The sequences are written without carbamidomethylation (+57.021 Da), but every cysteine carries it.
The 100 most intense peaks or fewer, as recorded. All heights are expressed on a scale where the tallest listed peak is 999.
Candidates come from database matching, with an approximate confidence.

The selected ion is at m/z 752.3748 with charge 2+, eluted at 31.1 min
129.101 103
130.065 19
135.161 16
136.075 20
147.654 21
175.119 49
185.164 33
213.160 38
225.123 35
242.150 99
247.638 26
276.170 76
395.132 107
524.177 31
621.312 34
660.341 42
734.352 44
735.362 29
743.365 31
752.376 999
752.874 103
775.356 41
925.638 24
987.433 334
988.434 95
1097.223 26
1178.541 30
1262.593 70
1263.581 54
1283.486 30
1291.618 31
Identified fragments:
175.119	y1 +R
775.356	y7
987.433	y9 +PD
1262.593	y11 +FK
242.150	b2 +IQ
225.123	b2-NH3
743.365	parent-H2O 2+
752.376	parent 2+
276.170	int FK
752.874	parent 2+ iso1
988.434	y9 iso1
Putative peptide: IQFKPDDGTTPER - very likely
Theoretical neutral mass: 1502.7365 Da; Precursor mass error: -1.0 ppm; From protein: Far upstream element-binding protein 1 (FUBP1, Q96AE4); Observed mass: 1502.735 Da

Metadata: The sample was sourced from Homo sapiens. Conditions of this sample: material: retinal pigment epithelium, organelle-enriched fraction; clinical group: no AMD (Minnesota Grading System stage 1). Proteolysis: trypsin. Measured on Orbitrap Fusion Lumos.